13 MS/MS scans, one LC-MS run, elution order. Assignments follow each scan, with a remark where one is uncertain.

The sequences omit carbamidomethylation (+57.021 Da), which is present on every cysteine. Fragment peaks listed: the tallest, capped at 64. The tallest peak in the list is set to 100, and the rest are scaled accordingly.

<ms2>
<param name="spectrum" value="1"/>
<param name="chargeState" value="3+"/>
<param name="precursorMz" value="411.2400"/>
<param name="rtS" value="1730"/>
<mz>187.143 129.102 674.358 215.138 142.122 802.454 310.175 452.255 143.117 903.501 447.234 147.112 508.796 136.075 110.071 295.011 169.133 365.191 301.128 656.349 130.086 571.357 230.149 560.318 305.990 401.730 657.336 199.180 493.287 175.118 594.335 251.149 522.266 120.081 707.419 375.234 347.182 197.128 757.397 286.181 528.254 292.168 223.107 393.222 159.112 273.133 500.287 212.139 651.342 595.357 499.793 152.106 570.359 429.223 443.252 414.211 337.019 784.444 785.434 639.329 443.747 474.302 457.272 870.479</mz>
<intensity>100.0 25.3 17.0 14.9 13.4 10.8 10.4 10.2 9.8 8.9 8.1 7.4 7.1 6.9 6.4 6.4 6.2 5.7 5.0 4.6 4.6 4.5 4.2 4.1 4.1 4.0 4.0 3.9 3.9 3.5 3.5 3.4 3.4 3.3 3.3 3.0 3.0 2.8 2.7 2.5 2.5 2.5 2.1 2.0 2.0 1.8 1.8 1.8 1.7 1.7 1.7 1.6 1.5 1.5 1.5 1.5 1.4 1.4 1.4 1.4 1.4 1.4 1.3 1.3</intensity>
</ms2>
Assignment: TIITKNLHYK with an M+1 precursor (strong)
PTMs: none; Molecular formula: C57H95N15O15; Monoisotopic mass: 1229.7132 Da; Intensity explained: 74%; Taxon: Homo sapiens
What each peak is: 110.071 [imm(H)], 129.102 [y1-H2O], 130.086 [y1-NH3], 136.075 [imm(Y)], 147.112 [y1], 187.143 [a2], 197.128 [b2-H2O], 212.139 [int(TK-H2O)], 215.138 [b2], 230.149 [int(TK)], 251.149 [int(LH)], 273.133 [int(HY-CO)], 301.128 [int(HY)], 310.175 [y2], 365.191 [int(NLH)], 393.222 [y6-NH3++], 401.730 [y6++], 414.211 [int(LHY)], 429.223 [y3-H2O], 443.252 [y7-H2O++], 447.234 [y3], 452.255 [y7++], 457.272 [int(ITKN)], 493.287 [int(KNLH)], 499.793 [y8-H2O++], 500.287 [y8-NH3++], 508.796 [y8++], 528.254 [int(NLHY)], 560.318 [y4], 657.336 [y5-NH3], 674.358 [y5], 785.434 [y6-NH3], 802.454 [y6], 903.501 [y7]

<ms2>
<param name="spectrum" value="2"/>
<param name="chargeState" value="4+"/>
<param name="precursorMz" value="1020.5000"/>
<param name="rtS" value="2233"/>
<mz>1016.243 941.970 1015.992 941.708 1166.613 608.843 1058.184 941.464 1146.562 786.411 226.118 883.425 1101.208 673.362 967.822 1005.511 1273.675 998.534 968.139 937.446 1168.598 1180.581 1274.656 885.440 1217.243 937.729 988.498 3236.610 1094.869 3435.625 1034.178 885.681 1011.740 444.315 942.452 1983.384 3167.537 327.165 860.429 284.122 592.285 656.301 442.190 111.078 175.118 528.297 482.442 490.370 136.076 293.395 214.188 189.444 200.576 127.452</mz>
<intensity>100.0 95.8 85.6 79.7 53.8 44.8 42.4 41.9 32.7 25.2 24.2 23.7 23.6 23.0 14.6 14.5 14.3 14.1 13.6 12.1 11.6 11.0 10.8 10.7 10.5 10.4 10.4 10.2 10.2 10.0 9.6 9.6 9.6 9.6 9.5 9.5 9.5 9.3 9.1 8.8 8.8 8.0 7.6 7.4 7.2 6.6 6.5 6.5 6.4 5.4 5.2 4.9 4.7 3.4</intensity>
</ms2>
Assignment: EWPQTHQASISYTGPTERPPNEPEETPVQRPSLYR with an M+1 precursor (weak); alternatively EWPQTHQASISYTGPTERPPN[+0.9840]EPEETPVQRPSLYR (very weak)
What each peak is (top candidate): 136.076 [imm(Y)], 175.118 [y1], 608.843 [y10++], 673.362 [y11++], 786.411 [y13++], 941.464 [y33++++], 941.708 [y33++++ iso1], 1015.992 [p-NH3++++], 1016.243 [p-NH3++++ iso1], 1034.178 [y27+++]

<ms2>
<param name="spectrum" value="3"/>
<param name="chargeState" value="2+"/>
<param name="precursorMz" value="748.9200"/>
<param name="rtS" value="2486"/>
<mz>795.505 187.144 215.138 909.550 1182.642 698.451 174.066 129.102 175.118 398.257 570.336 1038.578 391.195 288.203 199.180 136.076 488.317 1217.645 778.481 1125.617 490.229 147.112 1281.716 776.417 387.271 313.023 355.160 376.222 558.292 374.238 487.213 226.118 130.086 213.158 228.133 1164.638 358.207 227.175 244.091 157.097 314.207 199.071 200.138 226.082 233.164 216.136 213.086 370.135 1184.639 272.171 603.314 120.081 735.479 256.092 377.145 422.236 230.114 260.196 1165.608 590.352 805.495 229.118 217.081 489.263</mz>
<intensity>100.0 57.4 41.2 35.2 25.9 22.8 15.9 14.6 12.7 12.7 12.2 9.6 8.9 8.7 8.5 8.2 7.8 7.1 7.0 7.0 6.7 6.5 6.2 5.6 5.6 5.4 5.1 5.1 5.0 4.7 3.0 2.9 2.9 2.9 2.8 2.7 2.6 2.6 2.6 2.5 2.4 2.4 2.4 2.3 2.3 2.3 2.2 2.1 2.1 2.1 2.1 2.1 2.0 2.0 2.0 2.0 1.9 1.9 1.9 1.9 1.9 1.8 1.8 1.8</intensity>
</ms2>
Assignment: TLVGSENPPLTVIR with an M+1 precursor (strong)
PTMs: none; Molecular formula: C66H114N18O21; Monoisotopic mass: 1494.8406 Da; Intensity explained: 70%; Taxon: Homo sapiens
What each peak is: 129.102 [int(VG-CO)], 157.097 [int(VG)], 175.118 [y1], 187.144 [a2], 199.071 [int(SE-H2O)], 213.158 [int(LV)], 215.138 [b2], 217.081 [int(SE)], 226.082 [int(EN-H2O)], 244.091 [int(EN)], 288.203 [y2], 314.207 [b3], 387.271 [y3], 398.257 [y7++], 422.236 [int(NPPL)], 488.317 [y4], 698.451 [y6], 778.481 [y7-NH3], 795.505 [y7], 909.550 [y8], 1125.617 [y10], 1164.638 [y11-H2O], 1165.608 [y11-NH3], 1182.642 [y11], 1281.716 [y12]

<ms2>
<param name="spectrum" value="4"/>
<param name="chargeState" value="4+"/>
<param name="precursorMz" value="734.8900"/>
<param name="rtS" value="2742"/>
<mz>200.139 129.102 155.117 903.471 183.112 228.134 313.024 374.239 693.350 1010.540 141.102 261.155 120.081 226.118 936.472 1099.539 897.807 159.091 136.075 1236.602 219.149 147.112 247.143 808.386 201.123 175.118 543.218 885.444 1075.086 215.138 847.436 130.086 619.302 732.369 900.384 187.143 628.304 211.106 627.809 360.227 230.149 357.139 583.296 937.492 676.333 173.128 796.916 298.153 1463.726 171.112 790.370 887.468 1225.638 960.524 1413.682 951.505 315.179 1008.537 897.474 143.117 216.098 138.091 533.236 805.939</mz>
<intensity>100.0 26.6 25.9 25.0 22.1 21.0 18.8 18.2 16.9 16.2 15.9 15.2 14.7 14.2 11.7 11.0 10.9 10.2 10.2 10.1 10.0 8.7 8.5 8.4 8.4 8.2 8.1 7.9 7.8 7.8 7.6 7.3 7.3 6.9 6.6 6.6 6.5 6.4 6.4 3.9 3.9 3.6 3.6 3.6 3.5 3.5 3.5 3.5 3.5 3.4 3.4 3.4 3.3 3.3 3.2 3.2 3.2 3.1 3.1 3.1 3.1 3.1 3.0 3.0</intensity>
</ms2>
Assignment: NIGSETWKTIITKNLHYKDGFDLNK with an M+1 precursor (strong)
PTMs: none; Molecular formula: C133H207N35O40; Monoisotopic mass: 2934.5240 Da; Intensity explained: 62%; Taxon: Homo sapiens
What each peak is: 120.081 [imm(F)], 129.102 [y1-H2O], 130.086 [y1-NH3], 136.075 [imm(Y)], 143.117 [int(IG-CO)], 147.112 [y1], 159.091 [imm(W)], 171.112 [int(IG)], 187.143 [int(TI-CO)], 200.139 [a2], 211.106 [b2-NH3], 215.138 [int(TI)], 228.134 [b2], 230.149 [int(KT)], 261.155 [y2], 315.179 [int(WK)], 374.239 [y3], 619.302 [y5-NH3], 676.333 [y6-NH3], 693.350 [y6], 732.369 [y12++], 790.370 [y7-H2O], 808.386 [y7], 903.471 [y15++], 936.472 [y8], 951.505 [y16-NH3++], 1010.540 [y17++], 1099.539 [y9], 1225.638 [b11-H2O], 1236.602 [y10], 1463.726 [y12]

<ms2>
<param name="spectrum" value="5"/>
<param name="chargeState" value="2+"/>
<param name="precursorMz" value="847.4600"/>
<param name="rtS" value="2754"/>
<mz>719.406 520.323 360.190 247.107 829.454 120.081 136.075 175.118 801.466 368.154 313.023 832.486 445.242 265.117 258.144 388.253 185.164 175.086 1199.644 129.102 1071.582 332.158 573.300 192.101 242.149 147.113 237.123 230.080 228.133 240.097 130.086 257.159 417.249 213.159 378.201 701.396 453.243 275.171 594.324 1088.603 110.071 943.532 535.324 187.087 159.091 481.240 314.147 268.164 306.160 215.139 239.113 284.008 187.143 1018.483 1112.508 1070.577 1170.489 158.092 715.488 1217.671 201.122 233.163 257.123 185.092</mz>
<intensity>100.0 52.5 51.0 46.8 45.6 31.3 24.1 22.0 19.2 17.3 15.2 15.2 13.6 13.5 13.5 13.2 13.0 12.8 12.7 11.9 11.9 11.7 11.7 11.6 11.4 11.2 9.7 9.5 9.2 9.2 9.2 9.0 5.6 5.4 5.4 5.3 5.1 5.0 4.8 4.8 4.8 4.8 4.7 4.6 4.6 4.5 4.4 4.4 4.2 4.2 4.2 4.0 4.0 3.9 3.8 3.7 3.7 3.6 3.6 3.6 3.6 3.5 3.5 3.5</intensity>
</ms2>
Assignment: YTIVQ[+0.9840]QQIPSFLQK (very strong)
PTMs: deamidation on Q5; Molecular formula: C79H124N18O23; Monoisotopic mass: 1692.9087 Da; Intensity explained: 62%; Taxon: Homo sapiens
What each peak is: 120.081 [imm(F)], 129.102 [y1-H2O], 130.086 [y1-NH3], 136.075 [imm(Y)], 147.113 [y1], 185.092 [int(PS)], 185.164 [int(IV-CO)], 187.143 [int(TI-CO)], 213.159 [int(IV)], 215.139 [int(TI)], 237.123 [a2], 242.149 [int(QI)], 247.107 [b2-H2O], 257.123 [int(QQ)], 257.159 [y2-H2O], 258.144 [y2-NH3], 265.117 [b2], 275.171 [y2], 314.147 [int(PSF-H2O)], 332.158 [int(PSF)], 360.190 [b3-H2O], 378.201 [b3], 388.253 [y3], 445.242 [int(IPSF)], 535.324 [y4], 573.300 [int(PSFLQ)], 701.396 [y6-H2O], 719.406 [y6], 832.486 [y7], 943.532 [y8-NH3], 1071.582 [y9-NH3], 1088.603 [y9], 1199.644 [y10-H2O]

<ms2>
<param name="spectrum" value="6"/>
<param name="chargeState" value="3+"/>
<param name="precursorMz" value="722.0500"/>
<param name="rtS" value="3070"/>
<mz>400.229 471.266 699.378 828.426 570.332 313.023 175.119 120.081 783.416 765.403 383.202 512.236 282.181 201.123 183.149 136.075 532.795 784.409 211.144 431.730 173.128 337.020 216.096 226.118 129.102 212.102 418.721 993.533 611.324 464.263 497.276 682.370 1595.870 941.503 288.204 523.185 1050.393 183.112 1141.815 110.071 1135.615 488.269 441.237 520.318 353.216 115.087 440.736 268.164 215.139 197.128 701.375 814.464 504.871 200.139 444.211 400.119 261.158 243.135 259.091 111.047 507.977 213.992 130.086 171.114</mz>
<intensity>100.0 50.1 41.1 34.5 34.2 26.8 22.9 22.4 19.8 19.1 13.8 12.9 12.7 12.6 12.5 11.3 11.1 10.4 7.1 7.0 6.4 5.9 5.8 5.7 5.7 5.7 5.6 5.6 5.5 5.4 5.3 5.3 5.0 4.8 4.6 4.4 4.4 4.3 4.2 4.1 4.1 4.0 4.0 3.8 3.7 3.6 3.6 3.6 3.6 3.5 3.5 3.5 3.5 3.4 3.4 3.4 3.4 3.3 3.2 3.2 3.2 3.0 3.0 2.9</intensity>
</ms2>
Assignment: NVHLFATPLAASLEEVAPGAR with an M+1 precursor (strong)
PTMs: none; Molecular formula: C97H155N27O29; Monoisotopic mass: 2162.1484 Da; Intensity explained: 77%; Taxon: Homo sapiens
What each peak is: 110.071 [imm(H)], 120.081 [imm(F)], 171.114 [int(VA)], 173.128 [int(SL-CO)], 175.119 [y1], 183.112 [int(SL-H2O)], 183.149 [int(PL-CO)], 201.123 [int(SL)], 211.144 [int(PL)], 215.139 [int(LE-CO)], 226.118 [int(APG)], 243.135 [int(LE)], 259.091 [int(EE)], 261.158 [int(LF)], 268.164 [int(VAP)], 282.181 [int(PLA)], 353.216 [int(PLAA)], 383.202 [y4-NH3], 400.229 [y4], 431.730 [b8-H2O++], 440.736 [b8++], 441.237 [b8++ iso1], 464.263 [b4], 471.266 [y5], 488.269 [b9-H2O++], 497.276 [b9++], 532.795 [b10++], 570.332 [y6], 611.324 [b5], 682.370 [b6], 699.378 [y7], 765.403 [b7-H2O], 783.416 [b7], 828.426 [y8], 941.503 [y9], 993.533 [b9], 1135.615 [b11]

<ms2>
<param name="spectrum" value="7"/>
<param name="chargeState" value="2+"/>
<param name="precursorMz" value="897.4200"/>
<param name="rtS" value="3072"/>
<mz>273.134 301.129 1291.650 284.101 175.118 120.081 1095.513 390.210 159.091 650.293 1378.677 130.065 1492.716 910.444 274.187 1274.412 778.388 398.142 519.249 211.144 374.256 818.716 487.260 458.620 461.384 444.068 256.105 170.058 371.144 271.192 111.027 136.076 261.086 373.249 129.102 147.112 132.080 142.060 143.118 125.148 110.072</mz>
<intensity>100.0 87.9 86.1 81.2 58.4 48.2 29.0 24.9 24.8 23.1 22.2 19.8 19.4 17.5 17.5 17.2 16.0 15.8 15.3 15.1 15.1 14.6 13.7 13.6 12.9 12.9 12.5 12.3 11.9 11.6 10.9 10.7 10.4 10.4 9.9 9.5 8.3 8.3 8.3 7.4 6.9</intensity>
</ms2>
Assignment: NWNSPVANFIMESQR with an M+1 precursor (strong)
PTMs: none; Molecular formula: C78H117N23O24S; Monoisotopic mass: 1791.8363 Da; Intensity explained: 67%; Taxon: Homo sapiens
What each peak is: 120.081 [imm(F)], 159.091 [imm(W)], 175.118 [y1], 273.134 [a2], 284.101 [b2-NH3], 301.129 [b2], 390.210 [y3], 398.142 [b3-NH3], 519.249 [y4], 650.293 [y5], 910.444 [y7], 1095.513 [y9], 1291.650 [y11], 1378.677 [y12], 1492.716 [y13]

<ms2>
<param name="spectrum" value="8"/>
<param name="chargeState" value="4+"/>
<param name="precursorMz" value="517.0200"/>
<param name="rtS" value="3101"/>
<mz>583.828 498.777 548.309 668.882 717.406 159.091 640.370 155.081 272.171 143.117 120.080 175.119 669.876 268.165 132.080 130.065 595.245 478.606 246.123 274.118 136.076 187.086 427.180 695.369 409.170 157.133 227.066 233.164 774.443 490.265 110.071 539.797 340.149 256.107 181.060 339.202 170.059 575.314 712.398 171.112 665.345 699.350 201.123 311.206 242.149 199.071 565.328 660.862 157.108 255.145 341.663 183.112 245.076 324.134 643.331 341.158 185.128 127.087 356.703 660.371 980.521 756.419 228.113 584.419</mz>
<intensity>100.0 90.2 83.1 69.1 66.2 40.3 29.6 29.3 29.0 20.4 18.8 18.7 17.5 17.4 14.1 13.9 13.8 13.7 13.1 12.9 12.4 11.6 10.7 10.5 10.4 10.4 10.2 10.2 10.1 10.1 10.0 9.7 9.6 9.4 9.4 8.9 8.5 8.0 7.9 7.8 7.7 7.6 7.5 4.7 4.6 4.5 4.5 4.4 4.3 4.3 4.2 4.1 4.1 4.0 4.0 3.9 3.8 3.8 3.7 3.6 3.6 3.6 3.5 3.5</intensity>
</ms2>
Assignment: EDLSWPGLAVGNLFHRPR with an M+1 precursor (strong)
PTMs: none; Molecular formula: C94H142N28O25; Monoisotopic mass: 2063.0701 Da; Intensity explained: 82%; Taxon: Homo sapiens
What each peak is: 110.071 [imm(H)], 120.080 [imm(F)], 127.087 [int(PG-CO)], 143.117 [int(GL-CO)], 155.081 [int(PG)], 157.108 [y1-H2O], 157.133 [int(LA-CO)], 159.091 [imm(W)], 171.112 [int(GL)], 175.119 [y1], 183.112 [int(LS-H2O)], 185.128 [int(LA)], 201.123 [int(LS)], 227.066 [b2-H2O], 242.149 [int(GLA)], 245.076 [b2], 246.123 [int(SW-CO)], 255.145 [y2-NH3], 256.107 [int(SW-H2O)], 268.165 [int(PGL)], 272.171 [y2], 274.118 [int(SW)], 339.202 [int(PGLA)], 340.149 [b3-H2O], 341.158 [int(WPG)], 356.703 [y5++], 427.180 [b4-H2O], 478.606 [y13+++], 490.265 [y8-NH3++], 498.777 [y8++], 539.797 [y9-NH3++], 548.309 [y9++], 565.328 [y4], 575.314 [y10-NH3++], 583.828 [y10++], 640.370 [y11++], 660.371 [y12-NH3++], 668.882 [y12++], 695.369 [y5-NH3], 712.398 [y5], 717.406 [y13++]

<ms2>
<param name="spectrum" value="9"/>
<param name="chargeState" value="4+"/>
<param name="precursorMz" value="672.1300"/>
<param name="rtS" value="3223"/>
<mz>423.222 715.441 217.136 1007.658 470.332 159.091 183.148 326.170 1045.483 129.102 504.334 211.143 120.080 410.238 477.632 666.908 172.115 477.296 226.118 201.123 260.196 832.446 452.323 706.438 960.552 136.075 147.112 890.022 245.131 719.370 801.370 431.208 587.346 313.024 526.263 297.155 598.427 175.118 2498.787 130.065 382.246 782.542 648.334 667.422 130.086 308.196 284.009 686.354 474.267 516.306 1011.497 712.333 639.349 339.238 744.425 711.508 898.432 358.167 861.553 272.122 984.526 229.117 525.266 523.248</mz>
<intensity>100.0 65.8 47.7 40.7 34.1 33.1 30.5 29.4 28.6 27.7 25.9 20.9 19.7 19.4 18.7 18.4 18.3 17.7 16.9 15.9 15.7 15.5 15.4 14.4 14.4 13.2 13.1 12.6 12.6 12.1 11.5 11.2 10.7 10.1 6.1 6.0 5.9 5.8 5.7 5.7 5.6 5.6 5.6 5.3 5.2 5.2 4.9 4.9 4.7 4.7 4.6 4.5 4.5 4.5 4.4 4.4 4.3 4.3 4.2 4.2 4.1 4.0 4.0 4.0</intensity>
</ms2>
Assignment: MIWWANKDPLPPLDPQAIKPILK with an M+1 precursor (strong)
PTMs: none; Molecular formula: C129H202N30O30S; Monoisotopic mass: 2683.4924 Da; Intensity explained: 76%; Taxon: Homo sapiens
What each peak is: 129.102 [y1-H2O], 130.086 [y1-NH3], 147.112 [y1], 159.091 [imm(W)], 183.148 [int(PL-CO)], 201.123 [int(LD-CO)], 211.143 [int(PL)], 217.136 [a2], 226.118 [int(PQ)], 229.117 [int(LD)], 245.131 [b2], 260.196 [y2], 297.155 [int(PQA)], 308.196 [int(PLP)], 326.170 [int(DPL)], 339.238 [int(IKP)], 410.238 [int(PQAI)], 423.222 [int(DPLP)], 431.208 [b3], 452.323 [y4-H2O], 470.332 [y4], 477.296 [y13+++], 477.632 [y13+++ iso1], 504.334 [y9++], 523.248 [b8++], 598.427 [y5], 648.334 [int(PPLDPQ)], 666.908 [y12++], 706.438 [y13-H2O++], 711.508 [y6], 715.441 [y13++], 782.542 [y7], 1007.658 [y9], 1045.483 [b8]

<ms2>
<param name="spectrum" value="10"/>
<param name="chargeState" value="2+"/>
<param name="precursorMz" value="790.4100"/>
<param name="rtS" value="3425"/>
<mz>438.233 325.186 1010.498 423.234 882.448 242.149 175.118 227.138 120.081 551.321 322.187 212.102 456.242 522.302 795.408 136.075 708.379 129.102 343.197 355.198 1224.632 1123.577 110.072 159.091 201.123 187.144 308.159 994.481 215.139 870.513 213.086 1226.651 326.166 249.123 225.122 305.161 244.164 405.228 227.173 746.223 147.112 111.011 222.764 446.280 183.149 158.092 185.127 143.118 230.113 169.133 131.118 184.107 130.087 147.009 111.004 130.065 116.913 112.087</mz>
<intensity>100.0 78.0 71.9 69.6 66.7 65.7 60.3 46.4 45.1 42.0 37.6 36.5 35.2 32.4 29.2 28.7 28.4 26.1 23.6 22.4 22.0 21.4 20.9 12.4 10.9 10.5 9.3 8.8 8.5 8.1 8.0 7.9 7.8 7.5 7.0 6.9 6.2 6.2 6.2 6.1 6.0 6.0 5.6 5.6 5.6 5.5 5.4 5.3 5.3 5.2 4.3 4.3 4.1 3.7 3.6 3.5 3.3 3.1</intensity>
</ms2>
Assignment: [+43.0058]-ALQTLQSSWVTFR (very strong)
PTMs: carbamylation on the N-terminus; Molecular formula: C71H110N20O21; Monoisotopic mass: 1578.8154 Da; Intensity explained: 62%; Taxon: Homo sapiens
What each peak is: 112.087 [imm(R-NH3)], 120.081 [imm(F)], 158.092 [y1-NH3], 159.091 [imm(W)], 175.118 [y1], 187.144 [int(TL-CO)], 201.123 [int(VT)], 212.102 [int(QT-H2O)], 215.139 [int(TL)], 230.113 [int(QT)], 242.149 [int(LQ)], 249.123 [int(TF)], 305.161 [y2-NH3], 322.187 [y2], 325.186 [int(LQT-H2O)], 343.197 [int(LQT)], 405.228 [y3-H2O], 423.234 [y3], 522.302 [y4], 708.379 [y5], 795.408 [y6], 882.448 [y7], 1010.498 [y8], 1123.577 [y9], 1224.632 [y10]

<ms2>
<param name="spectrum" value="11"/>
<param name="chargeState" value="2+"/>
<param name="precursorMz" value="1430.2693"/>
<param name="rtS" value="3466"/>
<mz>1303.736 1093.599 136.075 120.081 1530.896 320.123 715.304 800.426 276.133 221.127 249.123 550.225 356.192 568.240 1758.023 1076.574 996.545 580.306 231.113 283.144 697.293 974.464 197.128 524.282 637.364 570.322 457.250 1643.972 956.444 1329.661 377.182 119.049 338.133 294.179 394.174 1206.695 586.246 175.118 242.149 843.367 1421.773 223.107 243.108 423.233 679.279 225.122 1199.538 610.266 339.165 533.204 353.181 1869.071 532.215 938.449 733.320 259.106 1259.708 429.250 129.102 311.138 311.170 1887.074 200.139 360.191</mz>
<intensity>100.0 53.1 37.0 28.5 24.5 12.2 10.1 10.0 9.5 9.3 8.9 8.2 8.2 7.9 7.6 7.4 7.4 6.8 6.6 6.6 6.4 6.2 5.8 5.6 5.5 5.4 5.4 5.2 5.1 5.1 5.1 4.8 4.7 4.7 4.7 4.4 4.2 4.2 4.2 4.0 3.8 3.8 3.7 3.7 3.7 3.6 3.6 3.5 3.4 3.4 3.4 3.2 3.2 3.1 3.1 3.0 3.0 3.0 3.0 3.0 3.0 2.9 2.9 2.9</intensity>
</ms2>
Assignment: SSYFTFQLQNIVKPLPPVYLTFTR (very strong)
PTMs: none; Molecular formula: C138H207N31O35; Monoisotopic mass: 2858.5371 Da; Intensity explained: 81%; Taxon: Homo sapiens
What each peak is: 120.081 [imm(F)], 136.075 [imm(Y)], 175.118 [y1], 197.128 [int(PV)], 221.127 [int(FT-CO)], 231.113 [int(FT-H2O)], 242.149 [int(QL)], 243.108 [int(QN)], 249.123 [int(FT)], 276.133 [int(FQ)], 283.144 [int(YF-CO)], 294.179 [int(PPV)], 311.138 [int(YF)], 320.123 [b3-H2O], 338.133 [b3], 356.192 [int(LQN)], 360.191 [int(PVY)], 377.182 [int(TFQ)], 423.233 [y3], 524.282 [y4], 568.240 [b5-H2O], 586.246 [b5], 637.364 [y5], 715.304 [b6-H2O], 733.320 [b6], 800.426 [y6], 843.367 [b7-H2O], 956.444 [b8-H2O], 974.464 [b8], 996.545 [y8], 1076.574 [y9-NH3], 1093.599 [y9], 1199.538 [b10-NH3], 1303.736 [y11], 1530.896 [y13], 1643.972 [y14], 1758.023 [y15], 1869.071 [y16-NH3]

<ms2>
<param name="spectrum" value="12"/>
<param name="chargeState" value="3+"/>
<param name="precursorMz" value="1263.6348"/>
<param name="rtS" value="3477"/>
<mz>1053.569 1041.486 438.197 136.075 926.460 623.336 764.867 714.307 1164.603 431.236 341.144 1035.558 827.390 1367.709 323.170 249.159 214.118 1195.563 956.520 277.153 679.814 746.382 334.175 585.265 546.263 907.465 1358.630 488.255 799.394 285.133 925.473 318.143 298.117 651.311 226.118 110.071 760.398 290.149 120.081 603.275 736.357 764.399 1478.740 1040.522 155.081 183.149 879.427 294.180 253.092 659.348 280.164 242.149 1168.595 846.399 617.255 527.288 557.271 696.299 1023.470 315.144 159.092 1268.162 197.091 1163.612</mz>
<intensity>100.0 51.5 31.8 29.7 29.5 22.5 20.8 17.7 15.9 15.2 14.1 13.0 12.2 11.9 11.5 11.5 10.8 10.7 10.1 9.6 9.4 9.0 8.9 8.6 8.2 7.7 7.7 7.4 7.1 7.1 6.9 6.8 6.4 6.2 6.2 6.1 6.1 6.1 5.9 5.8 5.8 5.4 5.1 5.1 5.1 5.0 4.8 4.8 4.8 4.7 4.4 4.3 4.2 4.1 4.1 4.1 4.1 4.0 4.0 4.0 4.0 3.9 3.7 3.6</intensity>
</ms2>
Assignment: VNPPQDFEIVDPGYLGYLYLQWQPPLSLDHFK (strong)
PTMs: none; Molecular formula: C182H258N40O49; Monoisotopic mass: 3787.8926 Da; Intensity explained: 64%; Taxon: Homo sapiens
What each peak is: 110.071 [imm(H)], 120.081 [imm(F)], 136.075 [imm(Y)], 155.081 [int(PG)], 159.092 [imm(W)], 197.091 [b2-NH3], 214.118 [b2], 226.118 [int(PQ)], 242.149 [int(LQ)], 253.092 [int(DH)], 277.153 [y2-NH3], 285.133 [int(HF)], 294.180 [y2], 315.144 [int(QW)], 318.143 [int(PGY)], 323.170 [int(PPQ)], 334.175 [int(GYL)], 341.144 [int(PQD)], 431.236 [y3], 438.197 [int(PPQD)], 527.288 [y9++], 546.263 [y4], 585.265 [int(PPQDF)], 617.255 [int(PQDFE)], 623.336 [int(PPLSLD)], 651.311 [b6], 659.348 [y5], 714.307 [int(PPQDFE)], 746.382 [y6], 956.520 [y8], 1023.470 [b9-NH3], 1035.558 [y9-H2O], 1053.569 [y9], 1163.612 [y10-H2O], 1164.603 [y10-NH3], 1268.162 [y21++], 1367.709 [y11], 1478.740 [y12-NH3]

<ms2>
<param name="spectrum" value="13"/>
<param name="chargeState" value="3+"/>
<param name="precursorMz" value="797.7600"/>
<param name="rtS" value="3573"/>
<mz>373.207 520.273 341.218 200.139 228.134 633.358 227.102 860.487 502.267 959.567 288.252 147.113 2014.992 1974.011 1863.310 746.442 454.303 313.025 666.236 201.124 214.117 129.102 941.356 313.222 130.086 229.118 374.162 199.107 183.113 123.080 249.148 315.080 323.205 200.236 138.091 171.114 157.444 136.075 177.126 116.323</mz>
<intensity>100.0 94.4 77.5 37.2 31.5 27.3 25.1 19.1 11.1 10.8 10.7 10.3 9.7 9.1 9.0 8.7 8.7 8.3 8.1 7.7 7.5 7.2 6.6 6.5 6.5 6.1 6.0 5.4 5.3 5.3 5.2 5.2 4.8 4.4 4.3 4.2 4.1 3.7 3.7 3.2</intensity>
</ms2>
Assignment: NLLLQYNSGEDLAVNIIFPEK with an M+1 precursor (strong)
PTMs: none; Molecular formula: C109H172N26O34; Monoisotopic mass: 2389.2529 Da; Intensity explained: 82%; Taxon: Homo sapiens
What each peak is: 129.102 [y1-H2O], 130.086 [y1-NH3], 136.075 [imm(Y)], 147.113 [y1], 199.107 [int(PE-CO)], 200.139 [a2], 201.124 [int(DL-CO)], 214.117 [int(VN)], 227.102 [int(PE)], 228.134 [b2], 229.118 [int(DL)], 313.222 [a3], 323.205 [b3-H2O], 341.218 [b3], 373.207 [y3], 454.303 [b4], 502.267 [y4-H2O], 520.273 [y4], 633.358 [y5], 746.442 [y6], 860.487 [y7], 959.567 [y8]

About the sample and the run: The sample material stems from Homo sapiens. Protease for the digest: trypsin. MS2 fragmentation method: HCD.